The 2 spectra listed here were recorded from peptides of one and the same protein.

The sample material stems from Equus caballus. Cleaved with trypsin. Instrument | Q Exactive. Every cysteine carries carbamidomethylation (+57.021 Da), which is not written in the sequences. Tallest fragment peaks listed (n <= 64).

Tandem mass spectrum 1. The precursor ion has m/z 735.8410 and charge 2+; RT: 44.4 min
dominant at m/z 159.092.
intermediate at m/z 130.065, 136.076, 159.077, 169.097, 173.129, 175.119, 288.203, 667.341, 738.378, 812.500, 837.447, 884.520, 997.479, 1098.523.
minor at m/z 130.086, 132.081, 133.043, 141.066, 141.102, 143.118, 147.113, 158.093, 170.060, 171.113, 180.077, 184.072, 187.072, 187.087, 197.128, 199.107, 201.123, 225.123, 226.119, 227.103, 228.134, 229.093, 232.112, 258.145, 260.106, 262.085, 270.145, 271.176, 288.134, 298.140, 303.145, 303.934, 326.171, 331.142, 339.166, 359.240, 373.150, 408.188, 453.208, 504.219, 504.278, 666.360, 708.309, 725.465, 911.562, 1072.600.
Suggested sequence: GEWTCVAYSQ[Deamidated]LR [98%]
Assigned peaks: imm(C(cam)) at 133.043, imm(Y) at 136.076, int VA-CO at 143.118, y1-NH3 at 158.093, a2 at 159.077, imm(W) at 159.092, int VA at 171.113, y1 at 175.119, b2 at 187.072, int CV-CO at 232.112, int CV at 260.106, int TC at 262.085, y2-NH3 at 271.176, int WT at 288.134, y2 at 288.203, int CVA at 331.142, b3 at 373.150, y4 at 504.278, y5 at 667.341, y6 at 738.378, y7 at 837.447, y8 at 997.479, y9 at 1098.523

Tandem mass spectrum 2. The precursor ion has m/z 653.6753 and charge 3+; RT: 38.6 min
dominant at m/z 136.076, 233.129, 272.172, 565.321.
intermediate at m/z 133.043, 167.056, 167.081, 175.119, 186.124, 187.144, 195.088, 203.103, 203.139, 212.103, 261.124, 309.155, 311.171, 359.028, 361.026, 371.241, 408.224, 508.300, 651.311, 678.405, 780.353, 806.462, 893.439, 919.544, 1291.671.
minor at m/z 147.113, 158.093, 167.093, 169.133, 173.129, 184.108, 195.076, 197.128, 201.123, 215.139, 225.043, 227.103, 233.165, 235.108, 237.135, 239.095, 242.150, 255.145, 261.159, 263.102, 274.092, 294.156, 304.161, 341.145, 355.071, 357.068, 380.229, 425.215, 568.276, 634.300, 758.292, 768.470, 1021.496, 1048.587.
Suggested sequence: PYPPNVNEEIQIGHVPR [99%]
Assigned peaks: imm(Y) at 136.076, y1-NH3 at 158.093, int GH-CO at 167.093, int VP-CO at 169.133, y1 at 175.119, int PN-CO at 184.108, y3^2 at 186.124, int GH at 195.088, int VP at 197.128, int PN at 212.103, a2 at 233.129, int HV at 237.135, int IQ at 242.150, y2-NH3 at 255.145, b2 at 261.124, y2 at 272.172, int GHV at 294.156, int PPN at 309.155, int PNV at 311.171, y3 at 371.241, int PPNV at 408.224, int PNVN at 425.215, y4 at 508.300, y5 at 565.321, b6-NH3 at 651.311, y6 at 678.405, y7 at 806.462, y8 at 919.544, y9 at 1048.587, y11 at 1291.671

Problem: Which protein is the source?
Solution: Fibronectin (FN1, Q28377).